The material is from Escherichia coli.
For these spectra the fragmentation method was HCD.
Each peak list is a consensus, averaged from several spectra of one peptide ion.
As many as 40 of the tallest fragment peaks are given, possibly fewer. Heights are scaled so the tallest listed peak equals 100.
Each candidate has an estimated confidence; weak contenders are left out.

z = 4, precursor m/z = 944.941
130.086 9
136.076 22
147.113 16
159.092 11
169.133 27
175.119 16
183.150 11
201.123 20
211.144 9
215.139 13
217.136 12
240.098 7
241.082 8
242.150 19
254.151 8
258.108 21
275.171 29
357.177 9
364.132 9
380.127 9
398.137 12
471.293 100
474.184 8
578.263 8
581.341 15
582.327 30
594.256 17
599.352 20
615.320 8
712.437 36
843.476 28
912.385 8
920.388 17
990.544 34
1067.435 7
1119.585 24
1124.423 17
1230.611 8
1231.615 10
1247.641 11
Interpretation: YSM[Oxidation]PVPMMNIIN[Deamidated]GGEHADNNVDIQEFMIQPVGAK (possible); or YSM[Oxidation]PVPMMNIINGGEHADNN[Deamidated]VDIQEFMIQPVGAK (unlikely); or YSM[Oxidation]PVPMMNIINGGEHADN[Deamidated]NVDIQEFMIQPVGAK (unlikely); or YSMPVPM[Oxidation]MNIIN[Deamidated]GGEHADNNVDIQEFMIQPVGAK (unlikely)
The fragments leave the site open.
Interpreted peaks (best match):
147.113  y1
275.171  y3
471.293  y5
599.352  y6
712.437  y7
843.476  y8
990.544  y9
1119.585  y10
1247.641  y11
398.137  b3
594.256  b5
1067.435  b9
130.086  y1-NH3
201.123  y2-NH3
582.327  y6-NH3
1230.611  y11-NH3
615.320  y11-H2O++
380.127  b3-H2O
240.098  int. QE-H2O
242.150  int. IQ
254.151  int. PVG
258.108  int. QE
357.177  int. DIQ
474.184  int. PMMN
136.076  imm. Y
1231.615  y11-NH3 isotope